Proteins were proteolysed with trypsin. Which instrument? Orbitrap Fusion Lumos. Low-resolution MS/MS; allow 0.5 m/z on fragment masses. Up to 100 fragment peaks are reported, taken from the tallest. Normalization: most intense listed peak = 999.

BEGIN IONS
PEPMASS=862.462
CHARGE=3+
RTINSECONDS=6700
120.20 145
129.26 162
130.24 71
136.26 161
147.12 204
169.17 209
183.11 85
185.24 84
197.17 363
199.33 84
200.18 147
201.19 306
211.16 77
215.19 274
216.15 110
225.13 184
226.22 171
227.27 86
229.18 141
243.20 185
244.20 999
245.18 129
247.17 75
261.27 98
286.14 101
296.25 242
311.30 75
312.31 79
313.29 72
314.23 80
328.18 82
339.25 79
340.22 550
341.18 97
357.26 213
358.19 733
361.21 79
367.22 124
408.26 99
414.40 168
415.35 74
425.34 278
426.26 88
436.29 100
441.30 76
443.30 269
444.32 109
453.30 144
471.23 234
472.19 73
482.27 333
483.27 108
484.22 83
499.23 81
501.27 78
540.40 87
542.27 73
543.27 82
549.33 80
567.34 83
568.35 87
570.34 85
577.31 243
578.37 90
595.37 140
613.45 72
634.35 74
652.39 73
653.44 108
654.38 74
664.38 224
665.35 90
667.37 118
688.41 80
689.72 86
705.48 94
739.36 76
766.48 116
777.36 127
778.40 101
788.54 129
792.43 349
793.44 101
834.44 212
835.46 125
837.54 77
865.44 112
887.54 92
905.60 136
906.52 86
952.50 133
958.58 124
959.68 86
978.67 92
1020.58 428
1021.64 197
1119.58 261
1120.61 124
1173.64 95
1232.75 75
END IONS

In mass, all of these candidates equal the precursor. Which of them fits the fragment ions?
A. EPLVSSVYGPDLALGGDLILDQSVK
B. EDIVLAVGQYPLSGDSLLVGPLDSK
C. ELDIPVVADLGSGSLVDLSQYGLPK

C
Tally of matched b and y ions: 6 for A, 6 for B and 22 for C.

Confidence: 99%
Labelled peaks: 147.12 [y1+]; 244.20 [y2+]; 357.26 [y3+]; 414.40 [y4+]; 577.31 [y5+]; 705.48 [y6+]; 792.43 [y7+]; 905.60 [y8+]; 1020.58 [y9+]; 1119.58 [y10+]; 1232.75 [y11+]; 243.20 [b2+]; 358.19 [b3+]; 471.23 [b4+]; 568.35 [b5+]; 667.37 [b6+]; 766.48 [b7+]; 837.54 [b8+]; 952.50 [b9+]; 339.25 [y3-H2O+]; 688.41 [y6-NH3+]; 887.54 [y8-H2O+]; 225.13 [b2-H2O+]; 215.19 [a2+]; 443.30 [a4+]; 340.22 [y3-NH3+ or b3-H2O+]; 453.30 [y8++ or b4-H2O+]; 472.19 [b4+ iso1]; 578.37 [y5+ iso1]; 793.44 [y7+ iso1]; 906.52 [y8+ iso1]; 1021.64 [y9+ iso1]; 1120.61 [y10+ iso1]